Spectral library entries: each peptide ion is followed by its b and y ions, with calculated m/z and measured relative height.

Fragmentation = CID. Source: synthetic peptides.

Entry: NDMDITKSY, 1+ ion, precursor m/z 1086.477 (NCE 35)
- 361.118;40 (b3+)
- 397.208;120 (y3+)
- 476.145;350 (b4+)
- 498.256;260 (y4+)
- 589.229;360 (b5+)
- 611.340;160 (y5+)
- 690.276;420 (b6+)
- 726.367;90 (y6+)
- 818.371;170 (b7+)
- 857.407;430 (y7+)
- 905.403;999 (b8+)
- 972.434;30 (y8+)

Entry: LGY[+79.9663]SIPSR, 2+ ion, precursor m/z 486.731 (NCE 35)
- 171.113;30 (b2+)
- 175.119;20 (y1+)
- 262.151;30 (y2+)
- 359.204;999 (y3+)
- 414.142;140 (b3+)
- 430.189;140 (y7++)
- 472.288;80 (y4+)
- 501.174;90 (b4+)
- 559.320;140 (y5+)
- 614.259;180 (b5+)
- 802.349;180 (y6+)
- 859.371;170 (y7+)

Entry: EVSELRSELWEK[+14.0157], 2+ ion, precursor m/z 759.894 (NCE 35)
- 229.118;20 (b2+)
- 290.171;150 (y2+)
- 316.150;20 (b3+)
- 357.693;20 (b6++)
- 403.208;20 (y6++)
- 445.193;20 (b4+)
- 465.730;20 (b8++)
- 476.250;260 (y3+)
- 481.259;50 (y7++)
- 522.272;20 (b9++)
- 537.801;999 (y8++)
- 558.277;20 (b5+)
- 589.334;629 (y4+)
- 602.322;100 (y9++)
- 615.312;50 (b10++)
- 645.838;340 (y10++)
- 679.833;80 (b11++)
- 695.372;999 (y11++)
- 714.378;170 (b6+)
- 718.377;150 (y5+)
- 801.410;80 (b7+)
- 805.409;460 (y6+)
- 930.453;599 (b8+)
- 961.510;70 (y7+)
- 1043.537;400 (b9+)
- 1074.594;140 (y8+)
- 1203.637;20 (y9+)
- 1229.616;430 (b10+)
- 1290.669;150 (y10+)
- 1358.659;849 (b11+)

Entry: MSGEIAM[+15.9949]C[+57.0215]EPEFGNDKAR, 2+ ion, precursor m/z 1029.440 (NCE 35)
- 374.251;428 (y3+)
- 405.144;143 (b4+)
- 489.278;71 (y4+)
- 518.228;71 (b5+)
- 589.265;71 (b6+)
- 603.321;214 (y5+)
- 660.342;571 (y6+)
- 661.793;214 (y11++)
- 735.311;71 (y12++)
- 736.300;143 (b7+)
- 770.830;214 (y13++)
- 807.411;999 (y7+)
- 827.372;285 (y14++)
- 891.893;214 (y15++)
- 896.331;285 (b8+)
- 920.404;500 (y16++)
- 936.453;143 (y8+)
- 942.384;143 (b17++)
- 963.920;285 (y17++)
- 1033.506;999 (y9+)
- 1162.549;500 (y10+)
- 1251.469;214 (b11+)
- 1322.579;999 (y11+)
- 1398.537;214 (b12+)
- 1469.615;428 (y12+)
- 1540.652;571 (y13+)
- 1684.629;214 (b15+)
- 1883.761;143 (b17+)

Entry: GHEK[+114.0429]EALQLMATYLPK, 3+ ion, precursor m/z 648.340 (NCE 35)
- 195.088;30 (b2+)
- 244.166;180 (y2+)
- 260.660;40 (y4++)
- 283.638;20 (b4++)
- 311.184;10 (y5++)
- 324.130;30 (b3+)
- 357.250;100 (y3+)
- 383.678;50 (b6++)
- 412.223;60 (y7++)
- 440.220;210 (b7++)
- 468.765;130 (y8++)
- 504.249;490 (b8++)
- 520.313;120 (y4+)
- 532.794;120 (y9++)
- 560.791;999 (b9++)
- 566.268;80 (b4+)
- 589.336;80 (y10++)
- 621.361;360 (y5+)
- 624.855;40 (y11++)
- 626.311;759 (b10++)
- 661.830;100 (b11++)
- 689.376;30 (y12++)
- 692.398;599 (y6+)
- 695.311;70 (b5+)
- 712.354;150 (b12++)
- 766.348;110 (b6+)
- 793.885;140 (b13++)
- 810.445;70 (y13++)
- 823.438;789 (y7+)
- 850.427;709 (b14++)
- 874.966;140 (y14++)
- 879.432;200 (b7+)
- 898.954;80 (b15++)
- 936.522;430 (y8+)
- 943.496;20 (y15++)
- 1007.490;70 (b8+)
- 1064.581;100 (y9+)
- 1120.575;20 (b9+)

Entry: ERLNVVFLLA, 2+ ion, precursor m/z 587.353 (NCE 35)
- 203.139;30 (y2+)
- 316.223;20 (y3+)
- 429.745;10 (b7++)
- 463.292;40 (y4+)
- 486.287;300 (b8++)
- 542.829;999 (b9++)
- 562.360;20 (y5+)
- 612.346;20 (b5+)
- 711.415;50 (b6+)
- 858.483;50 (b7+)
- 971.567;160 (b8+)

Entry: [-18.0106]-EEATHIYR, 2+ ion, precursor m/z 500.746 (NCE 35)
- 175.119;120 (y1+)
- 241.082;30 (b2+)
- 294.666;519 (y4++)
- 312.119;90 (b3+)
- 338.182;999 (y2+)
- 345.190;290 (y5++)
- 380.709;270 (y6++)
- 413.167;130 (b4+)
- 445.230;10 (y7++)
- 451.266;989 (y3+)
- 550.226;609 (b5+)
- 588.325;739 (y4+)
- 663.310;410 (b6+)
- 689.373;100 (y5+)
- 760.410;40 (y6+)
- 826.373;140 (b7+)

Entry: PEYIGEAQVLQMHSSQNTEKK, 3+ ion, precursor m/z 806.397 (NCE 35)
- 227.103;10 (b2+)
- 275.208;20 (y2+)
- 390.166;160 (b3+)
- 503.250;70 (b4+)
- 505.298;10 (y4+)
- 529.765;20 (y9++)
- 560.271;20 (b5+)
- 595.285;20 (y10++)
- 619.341;20 (y5+)
- 659.314;30 (y11++)
- 689.314;50 (b6+)
- 715.856;40 (y12++)
- 747.400;20 (y6+)
- 748.864;20 (b13++)
- 760.351;30 (b7+)
- 765.391;50 (y13++)
- 792.380;20 (b14++)
- 829.420;50 (y14++)
- 834.432;20 (y7+)
- 835.896;20 (b15++)
- 864.939;120 (y15++)
- 888.410;20 (b8+)
- 921.464;60 (y8+)
- 929.460;140 (y16++)
- 956.947;80 (b17++)
- 957.971;999 (y17++)
- 987.478;40 (b9+)
- 1007.470;20 (b18++)
- 1014.513;410 (y18++)
- 1058.522;40 (y9+)
- 1071.992;60 (b19++)
- 1096.044;999 (y19++)
- 1100.562;20 (b10+)
- 1136.039;50 (b20++)
- 1160.566;130 (y20++)
- 1189.563;20 (y10+)
- 1317.622;10 (y11+)
- 1430.706;10 (y12+)

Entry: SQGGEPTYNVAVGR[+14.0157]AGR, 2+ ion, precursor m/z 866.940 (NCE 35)
- 303.178;40 (y3+)
- 400.248;20 (y8++)
- 457.270;30 (y9++)
- 459.183;30 (b5+)
- 473.294;30 (y4+)
- 530.316;40 (y5+)
- 538.802;60 (y10++)
- 556.236;30 (b6+)
- 589.325;10 (y11++)
- 629.384;150 (y6+)
- 637.852;999 (y12++)
- 657.284;20 (b7+)
- 700.421;70 (y7+)
- 702.373;50 (y13++)
- 730.884;80 (y14++)
- 759.395;250 (y15++)
- 779.884;20 (b16++)
- 799.490;30 (y8+)
- 820.347;40 (b8+)
- 823.424;50 (y16++)
- 913.533;40 (y9+)
- 934.390;10 (b9+)
- 1033.458;40 (b10+)
- 1076.596;20 (y10+)
- 1104.496;30 (b11+)
- 1177.644;20 (y11+)
- 1203.564;20 (b12+)
- 1274.696;50 (y12+)
- 1430.702;50 (b14+)
- 1501.739;20 (b15+)
- 1558.761;60 (b16+)

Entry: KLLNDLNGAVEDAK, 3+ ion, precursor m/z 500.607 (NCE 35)
- 147.113;27 (y1+)
- 218.150;432 (y2+)
- 242.186;54 (b2+)
- 281.148;135 (y5++)
- 316.666;81 (y6++)
- 333.177;81 (y3+)
- 345.177;216 (y7++)
- 349.216;216 (b6++)
- 355.270;81 (b3+)
- 402.198;378 (y8++)
- 406.237;216 (b7++)
- 434.748;216 (b8++)
- 458.740;108 (y9++)
- 462.219;972 (y4+)
- 469.313;162 (b4+)
- 470.267;540 (b9++)
- 516.254;27 (y10++)
- 519.801;270 (b10++)
- 561.288;999 (y5+)
- 573.275;54 (y11++)
- 584.340;324 (b5+)
- 629.817;108 (y12++)
- 632.325;594 (y6+)
- 641.836;54 (b12++)
- 677.354;216 (b13++)
- 686.359;135 (y13++)
- 689.346;270 (y7+)
- 697.424;270 (b6+)
- 803.389;243 (y8+)
- 811.467;135 (b7+)
- 868.489;54 (b8+)
- 939.526;54 (b9+)

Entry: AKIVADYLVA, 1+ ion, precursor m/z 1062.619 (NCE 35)
- 412.292;10 (b4+)
- 483.329;20 (b5+)
- 580.298;10 (y5+)
- 598.356;60 (b6+)
- 761.419;130 (b7+)
- 874.503;390 (b8+)
- 973.572;999 (b9+)

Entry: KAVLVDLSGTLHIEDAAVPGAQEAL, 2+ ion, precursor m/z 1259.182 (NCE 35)
- 511.360;10 (b5+)
- 626.387;20 (b6+)
- 685.352;709 (y7+)
- 784.420;90 (y8+)
- 867.475;10 (b17++)
- 917.009;30 (b18++)
- 926.494;30 (y10+)
- 965.536;20 (b19++)
- 984.572;20 (b10+)
- 994.047;10 (b20++)
- 1029.565;40 (b21++)
- 1093.594;50 (b22++)
- 1097.656;40 (b11+)
- 1110.081;30 (y22++)
- 1158.116;60 (b23++)
- 1159.616;10 (y23++)
- 1170.564;20 (y12+)
- 1193.634;170 (b24++)
- 1195.134;60 (y24++)
- 1234.715;30 (b12+)
- 1347.799;40 (b13+)
- 1420.707;30 (y14+)
- 1476.842;30 (b14+)
- 1591.869;70 (b15+)
- 1662.906;50 (b16+)
- 1691.860;10 (y17+)
- 1733.943;130 (b17+)
- 1778.892;20 (y18+)
- 1833.012;999 (b18+)
- 1891.976;30 (y19+)
- 1987.086;10 (b20+)

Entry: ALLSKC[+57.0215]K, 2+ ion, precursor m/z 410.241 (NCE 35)
- 147.113;51 (y1+)
- 185.128;417 (b2+)
- 261.639;25 (y4++)
- 298.213;76 (b3+)
- 307.143;89 (y2+)
- 318.181;898 (y5++)
- 337.189;215 (b6++)
- 374.723;341 (y6++)
- 385.245;114 (b4+)
- 435.238;89 (y3+)
- 513.340;51 (b5+)
- 522.270;582 (y4+)
- 635.354;999 (y5+)
- 673.370;101 (b6+)

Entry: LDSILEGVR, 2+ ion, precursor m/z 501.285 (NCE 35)
- 175.119;120 (y1+)
- 229.118;240 (b2+)
- 230.629;20 (y4++)
- 274.187;50 (y2+)
- 287.171;20 (y5++)
- 316.150;240 (b3+)
- 331.209;330 (y3+)
- 343.713;30 (y6++)
- 387.229;70 (y7++)
- 429.234;170 (b4+)
- 444.743;50 (y8++)
- 460.251;430 (y4+)
- 542.318;160 (b5+)
- 573.336;999 (y5+)
- 671.361;170 (b6+)
- 686.420;250 (y6+)
- 728.383;40 (b7+)
- 773.452;679 (y7+)
- 827.451;110 (b8+)
- 888.479;70 (y8+)